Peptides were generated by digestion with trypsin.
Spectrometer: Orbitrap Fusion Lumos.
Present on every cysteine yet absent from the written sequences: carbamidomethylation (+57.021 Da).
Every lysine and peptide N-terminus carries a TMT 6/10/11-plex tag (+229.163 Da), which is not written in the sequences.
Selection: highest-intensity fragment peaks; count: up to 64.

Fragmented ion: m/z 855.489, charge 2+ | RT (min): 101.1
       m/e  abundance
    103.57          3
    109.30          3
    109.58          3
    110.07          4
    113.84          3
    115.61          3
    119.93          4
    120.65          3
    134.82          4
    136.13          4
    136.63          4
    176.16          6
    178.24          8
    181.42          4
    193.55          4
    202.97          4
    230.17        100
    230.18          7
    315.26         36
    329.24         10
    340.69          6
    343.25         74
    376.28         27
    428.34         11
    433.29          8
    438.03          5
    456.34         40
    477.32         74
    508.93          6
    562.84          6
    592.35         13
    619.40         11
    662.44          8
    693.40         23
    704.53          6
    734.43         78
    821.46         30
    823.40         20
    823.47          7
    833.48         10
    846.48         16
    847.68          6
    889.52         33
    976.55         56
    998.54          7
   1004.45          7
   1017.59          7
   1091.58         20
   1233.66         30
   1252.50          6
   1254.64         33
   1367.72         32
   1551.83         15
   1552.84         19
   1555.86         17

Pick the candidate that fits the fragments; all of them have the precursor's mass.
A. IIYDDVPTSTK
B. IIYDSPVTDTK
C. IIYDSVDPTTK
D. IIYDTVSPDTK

Which one? B, IIYDSPVTDTK. Series b and y, matched ions: 11 for A, 16 for B, 13 for C and 12 for D.

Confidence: confident
Fragment assignments:
* 230.17 = whole tag
* 315.26 = a1
* 343.25 = b1
* 376.28 = y1
* 428.34 = a2
* 456.34 = b2
* 477.32 = y2
* 592.35 = y3
* 619.40 = b3
* 693.40 = y4
* 734.43 = b4
* 821.46 = b5
* 846.48 = precursor-18^2
* 889.52 = y6
* 976.55 = y7
* 1017.59 = b7
* 1091.58 = y8
* 1233.66 = b9
* 1254.64 = y9
* 1367.72 = y10